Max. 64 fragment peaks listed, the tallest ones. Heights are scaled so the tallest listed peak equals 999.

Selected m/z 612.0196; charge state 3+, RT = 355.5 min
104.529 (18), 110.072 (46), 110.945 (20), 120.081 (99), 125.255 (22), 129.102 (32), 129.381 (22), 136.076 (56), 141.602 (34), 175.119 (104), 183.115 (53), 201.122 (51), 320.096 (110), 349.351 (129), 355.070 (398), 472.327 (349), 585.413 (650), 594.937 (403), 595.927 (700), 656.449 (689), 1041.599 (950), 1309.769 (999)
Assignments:
110.07 imm. H
175.12 y1
472.33 y4
585.41 y5
656.45 y6
1041.60 y9
Match: IGLLQHMEQQALALLR
Probability: 90%
PTMs: none
Formula: C81H140N24O22S
Calculated monoisotopic mass: 1833.0295 Da
Mass error: +4.1 ppm
Explained intensity: 47%
Bond coverage: 5 of 15
Order not shown by the fragments: I1-M7, E8-Q10, A13-L15

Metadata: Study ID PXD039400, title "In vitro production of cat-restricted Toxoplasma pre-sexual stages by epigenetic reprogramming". Species in the dataset: Homo sapiens and Toxoplasma gondii RH. Sample conditions: strain: RH AP2XII-1 mAID / AP2XI-2 mAID; material: infected human foreskin fibroblast cells; genotype: AP2XII-1 and AP2XI-2 conditional double knockdown (auxin-inducible degron); treatment: indole-3-acetic acid (AP2 depletion); time: 48 h; medium: DMEM with 10% fetal bovine serum. The proteins were cleaved with trypsin. Instrument | Q Exactive HF.